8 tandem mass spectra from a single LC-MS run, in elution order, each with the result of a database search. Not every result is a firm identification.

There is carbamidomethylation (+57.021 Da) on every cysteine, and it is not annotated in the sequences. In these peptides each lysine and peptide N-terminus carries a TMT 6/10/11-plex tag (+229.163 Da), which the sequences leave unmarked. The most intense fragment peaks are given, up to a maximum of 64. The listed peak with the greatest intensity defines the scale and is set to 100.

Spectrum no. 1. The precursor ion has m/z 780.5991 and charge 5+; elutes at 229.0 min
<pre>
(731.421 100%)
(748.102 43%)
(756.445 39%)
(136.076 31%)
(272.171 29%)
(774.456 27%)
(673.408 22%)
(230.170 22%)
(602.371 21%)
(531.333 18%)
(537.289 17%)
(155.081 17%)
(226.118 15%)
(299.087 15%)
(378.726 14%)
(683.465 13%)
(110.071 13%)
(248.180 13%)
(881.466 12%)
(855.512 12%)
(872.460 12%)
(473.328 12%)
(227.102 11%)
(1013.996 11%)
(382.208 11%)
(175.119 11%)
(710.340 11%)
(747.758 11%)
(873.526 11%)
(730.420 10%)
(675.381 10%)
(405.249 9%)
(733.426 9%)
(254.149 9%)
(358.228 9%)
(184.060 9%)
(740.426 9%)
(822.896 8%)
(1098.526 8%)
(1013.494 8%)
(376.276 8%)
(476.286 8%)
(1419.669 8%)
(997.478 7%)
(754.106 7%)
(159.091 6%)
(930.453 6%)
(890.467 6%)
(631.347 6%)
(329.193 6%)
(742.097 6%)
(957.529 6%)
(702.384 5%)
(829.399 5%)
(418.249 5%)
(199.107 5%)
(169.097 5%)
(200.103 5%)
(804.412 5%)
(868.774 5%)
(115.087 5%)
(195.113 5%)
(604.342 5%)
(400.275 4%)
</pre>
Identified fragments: {"175.119": "y1", "272.171": "y2", "418.249": "b2", "531.333": "b3", "602.371": "b4", "673.408": "b5", "774.456": "b6", "873.526": "b7", "997.478": "y13-H3PO4", "1098.526": "y14-H3PO4", "1419.669": "y17-H3PO4", "710.340": "y17-H3PO4(2+)", "822.896": "y19-H3PO4(2+)", "1013.494": "y23-H3PO4(2+)", "756.445": "b6-H2O", "855.512": "b7-H2O", "200.103": "int AGA", "226.118": "int APG", "254.149": "int PGV", "382.208": "int PGVQ", "405.249": "int PPPI", "476.286": "int PPPIA", "604.342": "int PPPIAQ", "631.347": "int PEPPPI", "110.071": "immonium H", "230.170": "whole tag", "1013.996": "y23-H3PO4(2+) isotope"}
Candidates, best first:
#1 STIAATVPEPPPIAQAPGVQPQPSHTGSGGGAGAAAS(ph)PR with an M+2 precursor (leaning)
#2 STIAATVPEPPPIAQAPGVQPQPSHTGS(ph)GGGAGAAASPR with an M+2 precursor (doubtful)
The doubt is over which residue is modified.
Source protein: AAA+ ATPase domain-containing protein (CHLRE_06g297850v5, A0A2K3DQQ4)

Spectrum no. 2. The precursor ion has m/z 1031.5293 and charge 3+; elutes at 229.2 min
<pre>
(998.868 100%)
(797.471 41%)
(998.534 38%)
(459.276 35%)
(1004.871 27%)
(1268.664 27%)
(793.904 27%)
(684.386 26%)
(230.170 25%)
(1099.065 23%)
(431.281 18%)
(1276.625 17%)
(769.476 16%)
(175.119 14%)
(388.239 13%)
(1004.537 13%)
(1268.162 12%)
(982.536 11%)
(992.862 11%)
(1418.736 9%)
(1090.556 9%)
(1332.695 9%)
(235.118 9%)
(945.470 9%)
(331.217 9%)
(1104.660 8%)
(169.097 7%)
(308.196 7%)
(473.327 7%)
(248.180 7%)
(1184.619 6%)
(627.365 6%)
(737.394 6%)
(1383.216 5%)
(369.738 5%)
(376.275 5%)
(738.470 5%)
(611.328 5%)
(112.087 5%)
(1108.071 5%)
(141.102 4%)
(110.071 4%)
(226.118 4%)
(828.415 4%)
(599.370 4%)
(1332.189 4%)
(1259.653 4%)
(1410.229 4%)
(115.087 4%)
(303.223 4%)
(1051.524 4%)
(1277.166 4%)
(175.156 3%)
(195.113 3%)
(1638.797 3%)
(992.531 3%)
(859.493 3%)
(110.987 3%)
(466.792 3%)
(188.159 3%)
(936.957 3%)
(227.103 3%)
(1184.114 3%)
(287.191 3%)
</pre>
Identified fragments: {"175.119": "y1", "737.394": "y6", "1051.524": "y10", "1276.625": "y13", "793.904": "y16(2+)", "331.217": "b1", "388.239": "b2", "459.276": "b3", "627.365": "b5", "684.386": "b6", "797.471": "b7", "1104.660": "b10", "828.415": "y17-H3PO4(2+)", "945.470": "y19-H3PO4(2+)", "1099.065": "y22-H3PO4(2+)", "1184.114": "y24-H3PO4(2+)", "1268.162": "y26-H3PO4(2+)", "1332.189": "y28-H3PO4(2+)", "859.493": "b16-H3PO4(2+)", "1410.229": "b28-H3PO4(2+)", "303.223": "a1", "431.281": "a3", "599.370": "a5", "769.476": "a7", "998.534": "parent-H3PO4(3+)", "141.102": "int AP-CO", "169.097": "int AP", "195.113": "int PP", "226.118": "int GAP", "235.118": "int PH", "308.196": "int LPP", "110.071": "immonium H", "112.087": "immonium R-NH3", "230.170": "whole tag", "998.868": "parent-H3PO4(3+) isotope", "1184.619": "y24-H3PO4(2+) isotope", "1268.664": "y26-H3PO4(2+) isotope", "1332.695": "y28-H3PO4(2+) isotope"}
Candidates, best first:
#1 TGAPAGLPPLPHS(ph)PGRPGAGAGENTLFSR with an M+1 precursor (fairly confident)
PTMs: phosphorylation on S13
Molecular formula: C130[13C]4H213N39[15N]O42P
Source protein: Calmodulin (CHLRE_01g003524v5, A0A2K3E512)

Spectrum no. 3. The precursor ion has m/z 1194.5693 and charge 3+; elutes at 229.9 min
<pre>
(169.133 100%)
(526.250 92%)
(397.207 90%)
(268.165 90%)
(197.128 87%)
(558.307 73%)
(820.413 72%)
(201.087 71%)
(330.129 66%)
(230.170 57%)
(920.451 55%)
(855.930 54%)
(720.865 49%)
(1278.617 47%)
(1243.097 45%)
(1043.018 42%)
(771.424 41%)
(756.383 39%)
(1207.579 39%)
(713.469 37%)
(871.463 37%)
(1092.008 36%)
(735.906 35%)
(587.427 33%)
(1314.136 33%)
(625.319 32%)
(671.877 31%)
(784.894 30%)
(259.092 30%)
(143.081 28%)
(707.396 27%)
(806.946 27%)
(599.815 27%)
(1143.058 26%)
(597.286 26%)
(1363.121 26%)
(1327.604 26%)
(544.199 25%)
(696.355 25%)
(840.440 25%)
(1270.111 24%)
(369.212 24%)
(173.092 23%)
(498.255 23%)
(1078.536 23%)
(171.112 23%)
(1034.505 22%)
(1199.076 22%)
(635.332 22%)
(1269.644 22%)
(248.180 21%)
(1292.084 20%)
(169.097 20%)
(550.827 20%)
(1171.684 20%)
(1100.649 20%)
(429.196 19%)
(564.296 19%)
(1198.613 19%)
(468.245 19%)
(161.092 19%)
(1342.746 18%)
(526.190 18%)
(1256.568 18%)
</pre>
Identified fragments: {"161.092": "y2", "587.427": "b1", "564.296": "b7(2+)", "1198.613": "b8", "599.815": "b8(2+)", "635.332": "b9(2+)", "720.865": "b11(2+)", "756.383": "b12(2+)", "784.894": "b13(2+)", "820.413": "b14(2+)", "855.930": "b15(2+)", "920.451": "b16(2+)", "1092.008": "b21(2+)", "1256.568": "b24(2+)", "1292.084": "b25(2+)", "1327.604": "b26(2+)", "1363.121": "b27(2+)", "143.081": "y2-H2O", "713.469": "b3-H3PO4", "1100.649": "b8-H3PO4", "550.827": "b8-H3PO4(2+)", "1171.684": "b9-H3PO4", "1342.746": "b11-H3PO4", "671.877": "b11-H3PO4(2+)", "707.396": "b12-H3PO4(2+)", "735.906": "b13-H3PO4(2+)", "771.424": "b14-H3PO4(2+)", "806.946": "b15-H3PO4(2+)", "871.463": "b16-H3PO4(2+)", "1043.018": "b21-H3PO4(2+)", "1078.536": "b22-H3PO4(2+)", "1143.058": "b23-H3PO4(2+)", "1207.579": "b24-H3PO4(2+)", "1243.097": "b25-H3PO4(2+)", "1278.617": "b26-H3PO4(2+)", "1314.136": "b27-H3PO4(2+)", "169.097": "int AP", "169.133": "int PV-CO", "171.112": "int VA", "173.092": "int AE-CO", "197.128": "int PV", "201.087": "int AE", "259.092": "int EE", "268.165": "int APV", "330.129": "int AEE", "397.207": "int PVAE", "429.196": "int VAEE", "526.250": "int PVAEE", "625.319": "int PVAEEV", "230.170": "whole tag"}
Candidates, best first:
#1 KGS(ph)TSGAAAGNAGAAEGGGGDAEEAAAPVAEEVAAA with an M+1 precursor (leaning)
#2 KGSTS(ph)GAAAGNAGAAEGGGGDAEEAAAPVAEEVAAA with an M+1 precursor (doubtful)
#3 KGST(ph)SGAAAGNAGAAEGGGGDAEEAAAPVAEEVAAA with an M+1 precursor (doubtful)
The doubt is over which residue is modified.
Source protein: Uncharacterized protein (CHLRE_16g674600v5, A0A2K3CVH4)

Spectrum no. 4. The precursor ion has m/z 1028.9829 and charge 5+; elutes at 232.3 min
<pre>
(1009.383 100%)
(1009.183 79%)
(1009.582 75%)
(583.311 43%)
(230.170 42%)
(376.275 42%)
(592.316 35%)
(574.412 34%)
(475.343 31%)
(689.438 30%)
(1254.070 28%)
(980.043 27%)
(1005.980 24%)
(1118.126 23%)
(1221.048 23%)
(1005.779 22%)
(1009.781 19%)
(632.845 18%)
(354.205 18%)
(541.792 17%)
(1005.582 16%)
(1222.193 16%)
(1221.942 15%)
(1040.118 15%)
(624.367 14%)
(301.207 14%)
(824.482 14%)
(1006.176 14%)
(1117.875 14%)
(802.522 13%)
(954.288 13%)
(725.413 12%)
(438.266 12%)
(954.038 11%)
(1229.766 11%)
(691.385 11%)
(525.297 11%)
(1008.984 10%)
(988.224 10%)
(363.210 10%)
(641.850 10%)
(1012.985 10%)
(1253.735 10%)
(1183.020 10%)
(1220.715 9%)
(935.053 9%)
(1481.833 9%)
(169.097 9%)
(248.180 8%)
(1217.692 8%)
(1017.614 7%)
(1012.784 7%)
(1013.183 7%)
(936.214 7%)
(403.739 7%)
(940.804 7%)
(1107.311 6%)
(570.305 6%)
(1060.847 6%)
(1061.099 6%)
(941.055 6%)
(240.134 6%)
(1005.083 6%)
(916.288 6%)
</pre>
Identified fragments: {"376.275": "y1", "475.343": "y2", "574.412": "y3", "689.438": "y4", "802.522": "y5", "1017.614": "y7", "1229.766": "y9", "935.053": "y15(2+)", "301.207": "b1", "438.266": "b2", "525.297": "b3", "624.367": "b4", "725.413": "b5", "363.210": "b5(2+)", "824.482": "b6", "541.792": "b9(2+)", "592.316": "b10(2+)", "641.850": "b11(2+)", "691.385": "b12(2+)", "1040.118": "b16(2+)", "936.214": "b21(3+)", "1005.083": "y17-H3PO4(2+)", "1118.126": "y19-H3PO4(2+)", "1481.833": "y24-H3PO4(2+)", "354.205": "b5-H2O(2+)", "403.739": "b6-H2O(2+)", "583.311": "b10-H2O(2+)", "632.845": "b11-H2O(2+)", "1008.984": "parent-H3PO4(5+)", "230.170": "whole tag", "1005.582": "y17-H3PO4(2+) isotope", "1009.183": "parent-H3PO4(5+) isotope", "1009.383": "parent-H3PO4(5+) 2nd isotope", "1009.582": "parent-H3PO4(5+) 3rd isotope"}
Candidates, best first:
#1 AHSVTVSGNTVVINIKPGSEKPEAS(ph)GLRPTDIVSQLDVVK with an M+2 precursor (fairly confident)
#2 AHSVTVSGNTVVINIKPGS(ph)EKPEASGLRPTDIVSQLDVVK with an M+2 precursor (doubtful)
#3 AHSVTVSGNTVVINIKPGSEKPEASGLRPT(ph)DIVSQLDVVK with an M+2 precursor (doubtful)
The doubt is over which residue is modified.
PTMs: phosphorylation on S25
Molecular formula: C212[13C]16H386N55[15N]4O71P
Source protein: CBS domain-containing protein (CHLRE_12g528000v5, A8J5B8)

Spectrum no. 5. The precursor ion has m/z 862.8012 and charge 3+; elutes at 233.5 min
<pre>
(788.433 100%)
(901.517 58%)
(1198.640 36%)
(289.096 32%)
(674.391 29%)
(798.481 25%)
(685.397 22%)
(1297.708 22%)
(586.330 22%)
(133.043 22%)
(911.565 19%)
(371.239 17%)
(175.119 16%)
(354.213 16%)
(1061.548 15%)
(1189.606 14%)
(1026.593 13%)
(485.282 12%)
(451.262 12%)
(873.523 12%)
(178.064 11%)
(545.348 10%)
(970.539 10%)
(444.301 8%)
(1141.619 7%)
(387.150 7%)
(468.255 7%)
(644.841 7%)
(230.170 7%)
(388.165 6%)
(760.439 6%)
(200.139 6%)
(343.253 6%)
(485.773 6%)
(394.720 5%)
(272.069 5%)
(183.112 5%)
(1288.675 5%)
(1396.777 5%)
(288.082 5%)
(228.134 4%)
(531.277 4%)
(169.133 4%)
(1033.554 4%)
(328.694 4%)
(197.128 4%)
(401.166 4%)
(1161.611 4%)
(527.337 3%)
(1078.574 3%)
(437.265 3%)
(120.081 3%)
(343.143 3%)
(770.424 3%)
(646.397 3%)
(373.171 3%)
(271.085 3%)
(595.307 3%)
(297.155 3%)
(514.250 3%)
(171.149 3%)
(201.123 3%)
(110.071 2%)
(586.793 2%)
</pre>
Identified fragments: {"175.119": "y1", "371.239": "y3", "485.282": "y4", "586.330": "y5", "685.397": "y6", "798.481": "y7", "911.565": "y8", "1026.593": "y9", "1141.619": "y10", "1198.640": "y11", "1297.708": "y12", "1396.777": "y13", "343.253": "b1", "444.301": "b2", "545.348": "b3", "674.391": "b4", "788.433": "b5", "901.517": "b6", "1061.548": "b7", "1189.606": "b8", "1288.675": "b9", "354.213": "y3-NH3", "468.255": "y4-NH3", "527.337": "b3-H2O", "770.424": "b5-H2O", "646.397": "a4", "760.439": "a5", "873.523": "a6", "1033.554": "a7", "1161.611": "a8", "169.133": "int PV-CO", "183.112": "int VT-H2O", "197.128": "int PV", "200.139": "int NI-CO", "201.123": "int VT", "228.134": "int NI", "288.082": "int GDD", "289.096": "int CQ", "387.150": "int VGDD", "388.165": "int NIC", "401.166": "int GDDI", "133.043": "immonium C(cam)", "230.170": "whole tag"}
Candidates, best first:
#1 LTTENICQVVGDDILVTNPVR with an M+1 precursor (confident)
PTMs: only the fixed ones
Molecular formula: C108[13C]4H190N29[15N]O37S

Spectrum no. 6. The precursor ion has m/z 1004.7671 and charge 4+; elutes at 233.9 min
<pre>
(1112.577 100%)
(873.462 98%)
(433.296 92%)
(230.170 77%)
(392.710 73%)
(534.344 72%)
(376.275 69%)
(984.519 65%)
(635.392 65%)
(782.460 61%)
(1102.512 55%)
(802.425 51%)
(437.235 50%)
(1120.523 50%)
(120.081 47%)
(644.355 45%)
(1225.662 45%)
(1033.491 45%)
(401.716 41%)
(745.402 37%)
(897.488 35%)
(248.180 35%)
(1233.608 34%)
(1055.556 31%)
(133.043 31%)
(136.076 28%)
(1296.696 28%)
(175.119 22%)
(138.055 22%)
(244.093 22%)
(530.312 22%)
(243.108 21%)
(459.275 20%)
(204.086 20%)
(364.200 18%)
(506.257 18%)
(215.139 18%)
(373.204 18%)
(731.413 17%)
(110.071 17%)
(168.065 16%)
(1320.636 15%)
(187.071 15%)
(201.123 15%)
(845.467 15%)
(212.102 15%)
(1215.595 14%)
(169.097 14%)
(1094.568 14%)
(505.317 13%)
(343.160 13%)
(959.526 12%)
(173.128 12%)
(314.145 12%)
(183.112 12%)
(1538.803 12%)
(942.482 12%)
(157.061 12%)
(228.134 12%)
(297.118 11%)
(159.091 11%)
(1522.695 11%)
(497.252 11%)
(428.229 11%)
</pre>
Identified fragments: {"376.275": "y1", "433.296": "y2", "534.344": "y3", "635.392": "y4", "782.460": "y5", "897.488": "y6", "984.519": "y7", "1055.556": "y8", "1112.577": "y9", "1225.662": "y10", "1296.696": "y11", "1538.803": "y13", "459.275": "b2", "530.312": "b3", "644.355": "b4", "745.402": "b5", "802.425": "b6", "873.462": "b7", "1033.491": "b8", "1120.523": "b9", "1233.608": "b10", "1320.636": "b11", "1522.695": "b13", "1094.568": "y9-H2O", "1102.512": "b9-H2O", "1215.595": "b10-H2O", "845.467": "a7", "173.128": "int SI-CO", "183.112": "int SI-H2O", "187.071": "int DA", "201.123": "int SI", "215.139": "int LT", "228.134": "int LN", "243.108": "int NQ", "244.093": "int AN(deam)G", "314.145": "int QAN", "343.160": "int N(deam)GAV", "120.081": "immonium F", "133.043": "immonium C(cam)", "230.170": "whole tag"}
Candidates, best first:
#1 TQANTGACSISSDAN(deam)GAVLTLTLNQALGASDFTTGK with an M+1 precursor (leaning)
#2 TQANTGACSISSDANGAVLTLTLNQALGASDFTTGK with an M+2 precursor (doubtful)
Deamidation and a 13C precursor both add about 1 Da.

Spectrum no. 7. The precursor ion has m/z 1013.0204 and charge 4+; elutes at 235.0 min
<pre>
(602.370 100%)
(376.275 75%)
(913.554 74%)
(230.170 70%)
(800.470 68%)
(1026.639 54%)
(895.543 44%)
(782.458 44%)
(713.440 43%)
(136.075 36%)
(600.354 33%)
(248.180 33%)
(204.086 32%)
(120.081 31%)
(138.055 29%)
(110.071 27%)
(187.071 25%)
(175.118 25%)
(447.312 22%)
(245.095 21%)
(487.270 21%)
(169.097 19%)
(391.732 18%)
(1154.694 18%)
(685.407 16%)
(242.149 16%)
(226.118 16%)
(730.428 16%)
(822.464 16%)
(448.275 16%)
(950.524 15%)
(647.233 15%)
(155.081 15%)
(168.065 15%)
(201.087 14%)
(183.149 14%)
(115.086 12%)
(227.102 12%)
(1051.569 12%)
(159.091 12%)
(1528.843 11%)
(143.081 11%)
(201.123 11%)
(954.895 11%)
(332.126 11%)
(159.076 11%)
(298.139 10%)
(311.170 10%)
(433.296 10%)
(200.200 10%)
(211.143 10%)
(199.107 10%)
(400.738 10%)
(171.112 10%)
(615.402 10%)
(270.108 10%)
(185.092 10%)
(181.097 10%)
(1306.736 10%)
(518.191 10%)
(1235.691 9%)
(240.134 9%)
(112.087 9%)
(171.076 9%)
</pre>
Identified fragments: {"376.275": "y1", "602.370": "y3", "487.270": "b2", "600.354": "b3", "713.440": "b4", "800.470": "b5", "913.554": "b6", "1026.639": "b7", "1154.694": "b8", "1528.843": "b12", "685.407": "y4-H3PO4", "822.464": "y5-H3PO4", "950.524": "y7-H3PO4", "1051.569": "y8-H3PO4", "1235.691": "y10-H3PO4", "1306.736": "y11-H3PO4", "782.458": "b5-H2O", "895.543": "b6-H2O", "115.086": "int AA-CO", "143.081": "int AA", "159.076": "int TG", "187.071": "int GE", "199.107": "int EP-CO", "201.123": "int LS", "227.102": "int EP", "242.149": "int QL", "245.095": "int PM(ox)", "332.126": "int PM(ox)S", "518.191": "int PM(ox)SGE", "647.233": "int PM(ox)SGEE", "110.071": "immonium H", "230.170": "whole tag"}
Candidates, best first:
#1 EQLLSLLQSTGEPM(ox)SGEELTAALAALTGAHT(ph)PEK with an M+1 precursor (fairly confident)
PTMs: oxidation on M14 and phosphorylation on T31
Molecular formula: C166[13C]8H290N41[15N]2O62PS

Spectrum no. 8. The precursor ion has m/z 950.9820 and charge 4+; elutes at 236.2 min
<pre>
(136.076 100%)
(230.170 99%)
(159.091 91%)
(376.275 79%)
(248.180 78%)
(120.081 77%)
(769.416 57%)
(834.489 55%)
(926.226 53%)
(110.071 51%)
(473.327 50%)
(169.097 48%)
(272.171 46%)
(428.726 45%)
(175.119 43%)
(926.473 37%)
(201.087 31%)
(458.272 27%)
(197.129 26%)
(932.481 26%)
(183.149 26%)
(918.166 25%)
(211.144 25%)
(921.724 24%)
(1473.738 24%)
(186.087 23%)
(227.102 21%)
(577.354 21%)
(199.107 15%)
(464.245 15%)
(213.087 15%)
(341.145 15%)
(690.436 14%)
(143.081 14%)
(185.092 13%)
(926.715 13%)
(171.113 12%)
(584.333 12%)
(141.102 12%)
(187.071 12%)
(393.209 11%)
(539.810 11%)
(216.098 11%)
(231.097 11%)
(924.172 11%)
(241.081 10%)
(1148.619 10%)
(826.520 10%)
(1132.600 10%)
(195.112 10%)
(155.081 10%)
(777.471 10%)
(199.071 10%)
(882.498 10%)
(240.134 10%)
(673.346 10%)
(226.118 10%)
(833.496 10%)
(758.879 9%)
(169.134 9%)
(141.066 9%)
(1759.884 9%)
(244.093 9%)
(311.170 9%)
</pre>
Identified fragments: {"175.119": "y1", "272.171": "y2", "458.272": "y4", "769.416": "y7", "932.481": "y8", "1132.600": "y10", "577.354": "b3", "690.436": "b4", "777.471": "b5", "834.489": "b6", "1148.619": "b8", "1759.884": "b15-NH3", "341.145": "int PDQ", "136.076": "immonium Y", "159.091": "immonium W", "230.170": "whole tag"}
Candidates, best first:
#1 AIYLSGWQVAADANSASQTYPDQSLYPVDSVPR with an M+2 precursor (leaning)
#2 AIYLSGWQVAADANSASQTYPDQ(deam)SLYPVDSVPR with an M+1 precursor (doubtful)
Deamidation and a 13C precursor both add about 1 Da.
Source protein: isocitrate lyase (CHLRE_06g282800v5, A8J244)

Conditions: Sample source (organism): Chlamydomonas reinhardtii. Digestion enzyme: trypsin. Note that fragmentation was by HCD.